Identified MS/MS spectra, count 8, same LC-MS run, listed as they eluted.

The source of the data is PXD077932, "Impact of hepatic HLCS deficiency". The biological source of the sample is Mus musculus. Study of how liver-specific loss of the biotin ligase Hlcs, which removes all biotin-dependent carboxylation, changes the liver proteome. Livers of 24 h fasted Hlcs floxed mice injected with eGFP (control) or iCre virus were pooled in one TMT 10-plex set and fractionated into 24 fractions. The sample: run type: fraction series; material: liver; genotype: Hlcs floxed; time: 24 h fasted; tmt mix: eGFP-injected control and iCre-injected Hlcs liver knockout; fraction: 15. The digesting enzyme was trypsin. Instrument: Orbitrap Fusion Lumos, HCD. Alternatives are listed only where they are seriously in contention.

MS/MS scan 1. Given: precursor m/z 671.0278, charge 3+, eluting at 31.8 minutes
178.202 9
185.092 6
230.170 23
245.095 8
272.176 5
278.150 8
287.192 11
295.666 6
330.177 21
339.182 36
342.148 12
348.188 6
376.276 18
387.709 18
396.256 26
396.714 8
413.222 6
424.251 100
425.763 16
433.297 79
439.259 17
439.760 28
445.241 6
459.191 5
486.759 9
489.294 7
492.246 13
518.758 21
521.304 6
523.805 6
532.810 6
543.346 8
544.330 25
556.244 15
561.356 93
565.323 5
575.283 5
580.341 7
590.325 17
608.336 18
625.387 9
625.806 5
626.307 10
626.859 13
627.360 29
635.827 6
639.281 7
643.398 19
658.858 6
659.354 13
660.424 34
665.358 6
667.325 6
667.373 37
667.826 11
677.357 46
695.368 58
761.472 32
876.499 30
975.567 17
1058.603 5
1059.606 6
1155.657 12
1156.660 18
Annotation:
ion	m/z
y1 +K(+229.16)	376.276
y2 +G	433.297
y3 +Q	561.356
y4 +V	660.424
y5 +T	761.472
y6 +D	876.499
y7 +V	975.567
y10 2+ +PPM(+15.99)	658.858
b1 +(+229.16)-G	287.192
b2 +H	424.251
b3 +P	521.304
b4 +S	608.336
b5 +S	695.368
b5 2+	348.188
b6 2+ +P	396.714
b7 2+ +P	445.241
b8 2+ +M(+15.99)	518.758
b10 2+ +VD	625.806
y3-H2O	543.346
y3-NH3	544.330
y4-NH3	643.398
y8-CH4SO	1058.603
y9-CH4SO	1155.657
y10-CH4SO 2+	626.859
b4-H2O	590.325
b4-H2O 2+	295.666
b5-H2O	677.357
b5-H2O 2+	339.182
b6-H2O 2+	387.709
b11-H2O 2+	667.325
a2	396.256
a4	580.341
a5	667.373
precursor-NH3 3+	665.358
internal PS	185.092
internal PM(+15.99)	245.095
internal PPM(+15.99)	342.148
internal PM(+15.99)VD	459.191
internal PPM(+15.99)VD	556.244
cleaved tag	230.170
y8-CH4SO isotope	1059.606
Peptide call: (+229.16)-GHPSSPPM(+15.99)VDTVQGK(+229.16)
Confidence: high
Next best: nothing close
Monoisotopic mass: 2010.0610 Da
Precursor error: +0.3 ppm
Matched intensity: 77%
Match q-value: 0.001
Residues whose order the peaks leave open: none

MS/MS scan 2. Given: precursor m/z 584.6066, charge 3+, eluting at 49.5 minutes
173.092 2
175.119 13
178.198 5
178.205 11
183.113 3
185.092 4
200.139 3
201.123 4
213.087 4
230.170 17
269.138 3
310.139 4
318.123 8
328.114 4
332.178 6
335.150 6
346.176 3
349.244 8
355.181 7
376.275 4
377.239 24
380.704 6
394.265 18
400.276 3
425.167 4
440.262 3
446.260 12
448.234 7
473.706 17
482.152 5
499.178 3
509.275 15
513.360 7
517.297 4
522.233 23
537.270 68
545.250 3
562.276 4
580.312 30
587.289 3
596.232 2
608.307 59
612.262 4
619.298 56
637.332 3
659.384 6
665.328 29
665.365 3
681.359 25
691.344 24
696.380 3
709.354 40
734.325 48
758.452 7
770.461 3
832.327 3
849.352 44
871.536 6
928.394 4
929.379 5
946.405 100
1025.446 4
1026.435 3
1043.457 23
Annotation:
ion	m/z
y1 +R	175.119
y2 +C(+57.02)	335.150
y3 +L	448.234
y4 +N	562.276
y5 +G	619.298
y6 +D	734.325
y7 +D	849.352
y8 +P	946.405
y8 2+	473.706
y9 +P	1043.457
y9 2+	522.233
b1 +(+229.16)-F	377.239
b2 +C(+57.02)	537.270
b3 +A	608.307
b4 +T	709.354
y2-NH3	318.123
y4-NH3	545.250
y7-NH3	832.327
y8-H2O	928.394
y8-NH3	929.379
y9-H2O	1025.446
y9-NH3	1026.435
b4-H2O	691.344
a1	349.244
a2	509.275
a3	580.312
a4	681.359
internal AT	173.092
internal PD-CO	185.092
internal PD	213.087
internal PPD	310.139
internal PDD	328.114
internal PPDD	425.167
internal PDDGN	499.178
internal PPDDGN	596.232
internal PDDGNL	612.262
cleaved tag	230.170
Peptide call: (+229.16)-FC(+57.02)ATPPDDGNLC(+57.02)R
Confidence: high
Next best: nothing close
Monoisotopic mass: 1750.7970 Da
Precursor error: +0.6 ppm
Matched intensity: 81%
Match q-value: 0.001
Residues whose order the peaks leave open: none

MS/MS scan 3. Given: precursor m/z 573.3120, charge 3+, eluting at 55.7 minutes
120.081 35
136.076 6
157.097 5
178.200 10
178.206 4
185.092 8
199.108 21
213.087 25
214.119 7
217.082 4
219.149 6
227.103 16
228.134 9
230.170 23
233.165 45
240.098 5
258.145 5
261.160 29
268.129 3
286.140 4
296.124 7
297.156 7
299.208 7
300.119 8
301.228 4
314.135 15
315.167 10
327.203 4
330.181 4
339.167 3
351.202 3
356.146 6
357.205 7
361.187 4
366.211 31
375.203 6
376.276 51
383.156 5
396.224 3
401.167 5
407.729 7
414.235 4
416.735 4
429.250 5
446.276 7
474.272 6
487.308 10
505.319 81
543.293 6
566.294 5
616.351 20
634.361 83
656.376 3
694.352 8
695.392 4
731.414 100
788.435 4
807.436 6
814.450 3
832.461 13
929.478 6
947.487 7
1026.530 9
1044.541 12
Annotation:
ion	m/z
y1 +K(+229.16)	376.276
y2 +E	505.319
y3 +E	634.361
y4 +P	731.414
y4 2+	366.211
y5 +T	832.461
y5 2+	416.735
y6 +D	947.487
y7 +P	1044.541
y8 2+ +S	566.294
b2 +IF	261.160
b5 +VGG	474.272
y2-H2O	487.308
y3-H2O	616.351
y4-H2O 2+	357.205
y5-H2O	814.450
y5-H2O 2+	407.729
y6-H2O	929.478
y7-H2O	1026.530
b7-H2O	656.376
a2	233.165
a5	446.276
internal VG	157.097
internal SP	185.092
internal TP	199.108
internal PD	213.087
internal VGG	214.119
internal DT	217.082
internal PE	227.103
internal GGL	228.134
internal GLS	258.145
internal PDT-H2O	296.124
internal SPD	300.119
internal PDT	314.135
internal GGLS	315.167
internal VGGL	327.203
internal PEE	356.146
internal FVGG	361.187
internal SPDT	401.167
imm(F)	120.081
cleaved tag	230.170
Peptide call: IFVGGLSPDTPEEK(+229.16)
Confidence: high
Next best: nothing close
Monoisotopic mass: 1716.9137 Da
Precursor error: +0.3 ppm
Matched intensity: 87%
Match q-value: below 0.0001
Residues whose order the peaks leave open: I1-F2, V3-G5

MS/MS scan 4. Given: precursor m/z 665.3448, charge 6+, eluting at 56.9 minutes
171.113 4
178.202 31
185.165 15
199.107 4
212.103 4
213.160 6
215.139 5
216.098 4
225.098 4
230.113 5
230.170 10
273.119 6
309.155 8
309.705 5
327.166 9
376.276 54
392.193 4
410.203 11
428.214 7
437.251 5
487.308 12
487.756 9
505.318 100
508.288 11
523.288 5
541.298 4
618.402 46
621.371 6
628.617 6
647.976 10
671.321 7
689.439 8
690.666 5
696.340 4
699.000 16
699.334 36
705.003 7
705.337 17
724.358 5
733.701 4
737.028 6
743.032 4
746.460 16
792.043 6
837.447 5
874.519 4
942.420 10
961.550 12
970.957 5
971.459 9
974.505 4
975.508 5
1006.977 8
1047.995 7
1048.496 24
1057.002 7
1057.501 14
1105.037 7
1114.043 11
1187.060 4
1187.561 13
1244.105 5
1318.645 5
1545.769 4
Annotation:
ion	m/z
y1 +K(+229.16)	376.276
y2 +E	505.318
y3 +I	618.402
y3 2+	309.705
y4 +A	689.439
y5 +G	746.460
y6 +Q	874.519
y7 +S	961.550
b2 +VI	213.160
b4 +SH	437.251
b5 +A	508.288
b6 +I	621.371
b8 +SE	837.447
b9 +H	974.505
b9 2+	487.756
b19 2+	970.957
b20 3+ +A	671.321
b21 2+ +T	1057.002
b21 3+	705.003
b23 2+ +LM(+15.99)	1187.060
y2-H2O	487.308
b21-H2O 2+	1047.995
a2	185.165
internal PT-CO	171.113
internal PT	199.107
internal TQ-H2O	212.103
internal TL	215.139
internal SQ	216.098
internal SH	225.098
internal TQ	230.113
internal SQG	273.119
internal PTQ-H2O	309.155
internal PTQ	327.166
internal PTQT	428.214
internal PTQTI	541.298
cleaved tag	230.170
b21 3+ isotope	705.337
b19 2+ isotope	971.459
b9 isotope	975.508
b21 2+ isotope	1057.501
Peptide call: VISHAISEHVEDAGVHSGDATLM(+15.99)LPTQTISQGAIEK(+229.16)
Confidence: fairly high
Next best: nothing close
Monoisotopic mass: 3986.0258 Da
Precursor error: -0.2 ppm
Matched intensity: 67%
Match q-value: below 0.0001
Residues whose order the peaks leave open: V1-I2, S3-H4, S7-E8, V10-D19, L22-M23, L24-I29

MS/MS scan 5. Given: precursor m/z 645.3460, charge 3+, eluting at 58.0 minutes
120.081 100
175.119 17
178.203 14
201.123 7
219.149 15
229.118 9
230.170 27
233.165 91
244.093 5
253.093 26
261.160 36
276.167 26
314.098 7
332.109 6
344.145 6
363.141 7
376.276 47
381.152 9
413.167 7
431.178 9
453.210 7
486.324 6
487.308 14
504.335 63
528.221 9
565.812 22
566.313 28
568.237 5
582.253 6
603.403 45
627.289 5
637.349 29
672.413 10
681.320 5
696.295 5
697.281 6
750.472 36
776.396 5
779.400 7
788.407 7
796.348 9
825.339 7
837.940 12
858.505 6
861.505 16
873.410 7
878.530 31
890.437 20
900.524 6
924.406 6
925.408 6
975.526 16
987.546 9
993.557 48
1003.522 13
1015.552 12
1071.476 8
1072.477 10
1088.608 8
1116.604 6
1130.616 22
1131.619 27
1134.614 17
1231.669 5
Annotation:
ion	m/z
y1 +K(+229.16)	376.276
y2 +Q	504.335
y3 +V	603.403
y4 +F	750.472
y5 +Q	878.530
y6 +D	993.557
y7 +H	1130.616
y7 2+	565.812
b2 +LF	261.160
y2-H2O	486.324
y2-NH3	487.308
y5-NH3	861.505
a2	233.165
internal SI	201.123
internal VE	229.118
internal DQ	244.093
internal HD	253.093
internal EDS-H2O	314.098
internal EDS	332.109
internal VED	344.145
internal HDQ	381.152
internal VEDS	431.178
internal DSIH	453.210
internal HDQF	528.221
imm(F)	120.081
cleaved tag	230.170
y7 2+ isotope	566.313
y7 isotope	1131.619
Peptide call: LFVEDSIHDQFVQK(+229.16)
Confidence: high
Next best: nothing close
Monoisotopic mass: 1933.0148 Da
Precursor error: +0.7 ppm
Matched intensity: 68%
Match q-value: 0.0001
Residues whose order the peaks leave open: L1-F2, V3-I7

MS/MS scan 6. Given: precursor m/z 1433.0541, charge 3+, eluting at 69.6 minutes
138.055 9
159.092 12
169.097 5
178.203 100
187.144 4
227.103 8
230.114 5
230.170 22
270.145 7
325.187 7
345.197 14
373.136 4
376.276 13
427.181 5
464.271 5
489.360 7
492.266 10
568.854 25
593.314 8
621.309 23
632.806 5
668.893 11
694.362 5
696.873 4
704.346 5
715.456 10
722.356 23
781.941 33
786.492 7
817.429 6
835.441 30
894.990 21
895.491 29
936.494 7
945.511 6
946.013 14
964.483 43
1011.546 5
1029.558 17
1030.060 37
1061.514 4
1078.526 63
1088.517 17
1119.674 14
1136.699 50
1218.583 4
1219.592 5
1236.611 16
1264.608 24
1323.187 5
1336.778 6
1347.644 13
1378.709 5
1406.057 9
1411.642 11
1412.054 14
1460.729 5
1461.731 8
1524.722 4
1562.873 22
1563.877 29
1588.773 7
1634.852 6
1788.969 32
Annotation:
ion	m/z
y1 +K(+229.16)	376.276
y2 +L	489.360
y4 +PE	715.456
y5 +A	786.492
y8 +PPR	1136.699
y8 2+	568.854
y10 +AE	1336.778
y10 2+	668.893
y12 +PE	1562.873
y12 2+	781.941
y14 +PE	1788.969
y14 2+	894.990
y15 2+ +T	945.511
y17 2+ +PA	1029.558
b1 +(+229.16)-D	345.197
b2 +F	492.266
b3 +E	621.309
b4 +T	722.356
b5 +L	835.441
b6 +E	964.483
b7 +N	1078.526
b8 +W	1264.608
b9 +M(+15.99)	1411.642
b10 +L	1524.722
y8-NH3	1119.674
b4-H2O	704.346
b5-H2O	817.429
b9-CH4SO	1347.644
b10-CH4SO	1460.729
a2	464.271
a3	593.314
a4	694.362
a6	936.494
a8	1236.611
internal PA	169.097
internal EP	227.103
internal QT	230.114
internal PAT	270.145
internal NEE	373.136
internal EEPA	427.181
imm(W)	159.092
cleaved tag	230.170
y14 2+ isotope	895.491
y15 2+ isotope	946.013
y17 2+ isotope	1030.060
b10-CH4SO isotope	1461.731
y12 isotope	1563.877
Peptide call: (+229.16)-DFETLENWM(+15.99)LQTLNEEPATPEPEAEPPRAPELK(+229.16) with an M+1 precursor
Confidence: fairly high
Next best: nothing close
Monoisotopic mass: 4295.1350 Da
Matched intensity: 79%
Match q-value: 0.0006
Residues whose order the peaks leave open: Q11-E16, P17-A18, P20-E21, P22-E23, A24-E25, P26-R28, P30-E31

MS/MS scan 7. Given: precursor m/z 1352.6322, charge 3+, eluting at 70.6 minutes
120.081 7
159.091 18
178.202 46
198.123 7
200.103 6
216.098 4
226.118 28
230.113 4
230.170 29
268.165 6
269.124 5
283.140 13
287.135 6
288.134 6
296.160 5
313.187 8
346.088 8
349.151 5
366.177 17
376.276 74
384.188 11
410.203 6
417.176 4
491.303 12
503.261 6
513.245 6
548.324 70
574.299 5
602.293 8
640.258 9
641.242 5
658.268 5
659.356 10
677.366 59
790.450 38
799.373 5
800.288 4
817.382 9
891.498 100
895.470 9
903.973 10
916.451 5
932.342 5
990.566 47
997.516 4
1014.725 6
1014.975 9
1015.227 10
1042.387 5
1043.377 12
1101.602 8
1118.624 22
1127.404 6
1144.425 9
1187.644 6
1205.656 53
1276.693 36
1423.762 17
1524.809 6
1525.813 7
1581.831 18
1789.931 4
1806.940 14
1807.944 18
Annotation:
ion	m/z
y1 +K(+229.16)	376.276
y2 +D	491.303
y3 +G	548.324
y4 +E	677.366
y5 +L	790.450
y6 +T	891.498
y7 +V	990.566
y8 +Q	1118.624
y9 +S	1205.656
y10 +A	1276.693
y11 +F	1423.762
y12 +T	1524.809
y13 +G	1581.831
y15 +PQ	1806.940
y15 2+	903.973
b2 +QA	200.103
b3 +I	313.187
b6 +DDD	658.268
b8 +C(+57.02)N	932.342
y4-H2O	659.356
y8-NH3	1101.602
y9-H2O	1187.644
y15-NH3	1789.931
y15-NH3 2+	895.470
b3-NH3	296.160
b4-H2O	410.203
b6-H2O	640.258
b6-NH3	641.242
b7-H2O	800.288
b9-H2O	1042.387
b9-NH3	1043.377
b10-NH3	1144.425
internal PQ-CO	198.123
internal SQ	216.098
internal PQ	226.118
internal QT	230.113
internal QTG-H2O	269.124
internal PQG	283.140
internal QTG	287.135
internal DDD	346.088
internal PQGT	384.188
internal PQGTFA	602.293
imm(F)	120.081
imm(W)	159.091
cleaved tag	230.170
y12 isotope	1525.813
y15 isotope	1807.944
Peptide call: QAIDDDC(+57.02)NQTGQM(+15.99)TAGLLDWPQGTFASQVTLEGDK(+229.16)
Confidence: fairly high
Next best: nothing close
Monoisotopic mass: 4054.8727 Da
Precursor error: +0.5 ppm
Matched intensity: 85%
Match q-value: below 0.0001
Residues whose order the peaks leave open: Q1-A2, C7-N8, Q9-W20, P21-Q22

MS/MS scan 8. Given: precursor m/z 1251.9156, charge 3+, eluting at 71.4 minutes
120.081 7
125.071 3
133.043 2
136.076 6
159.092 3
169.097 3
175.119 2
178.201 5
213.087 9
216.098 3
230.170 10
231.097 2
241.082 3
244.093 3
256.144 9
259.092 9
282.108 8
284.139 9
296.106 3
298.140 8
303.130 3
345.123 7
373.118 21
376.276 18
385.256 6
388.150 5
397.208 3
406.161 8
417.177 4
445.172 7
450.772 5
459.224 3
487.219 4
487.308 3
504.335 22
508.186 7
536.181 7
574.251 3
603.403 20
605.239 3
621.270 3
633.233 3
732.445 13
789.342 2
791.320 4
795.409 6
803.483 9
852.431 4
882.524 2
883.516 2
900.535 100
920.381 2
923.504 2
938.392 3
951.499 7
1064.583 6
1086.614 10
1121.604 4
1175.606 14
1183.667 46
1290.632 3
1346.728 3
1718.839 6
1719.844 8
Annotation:
ion	m/z
y1 +K(+229.16)	376.276
y2 +Q	504.335
y3 +V	603.403
y4 +E	732.445
y5 +A	803.483
y6 +P	900.535
y6 2+	450.772
y7 +W	1086.614
y8 +P	1183.667
y9 +Y	1346.728
y12 +PDC(+57.02)	1718.839
b2 +EE	259.092
b3 +F	406.161
b8	938.392
y2-NH3	487.308
y6-H2O	882.524
y6-NH3	883.516
b2-H2O	241.082
b3-H2O	388.150
b4-H2O	487.219
b5-H2O	574.251
b7-H2O	789.342
b8-H2O	920.381
a2	231.097
internal PA	169.097
internal PD	213.087
internal SQ	216.098
internal DQ	244.093
internal PW-CO	256.144
internal PW	284.139
internal PAE	298.140
internal SSQ	303.130
internal PDC(+57.02)	373.118
internal PAEV	397.208
internal PDC(+57.02)Y	536.181
internal PDC(+57.02)YP	633.233
imm(F)	120.081
imm(C(cam))	133.043
imm(Y)	136.076
imm(W)	159.092
cleaved tag	230.170
y12 isotope	1719.844
Peptide call: EEFVSSQMYSTNYDQILPDC(+57.02)YPWPAEVQK(+229.16)
Confidence: fairly high
Next best: nothing close
Monoisotopic mass: 3752.7218 Da
Precursor error: +0.9 ppm
Matched intensity: 79%
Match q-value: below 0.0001
Residues whose order the peaks leave open: V4-M8, Y9-L17, P18-C20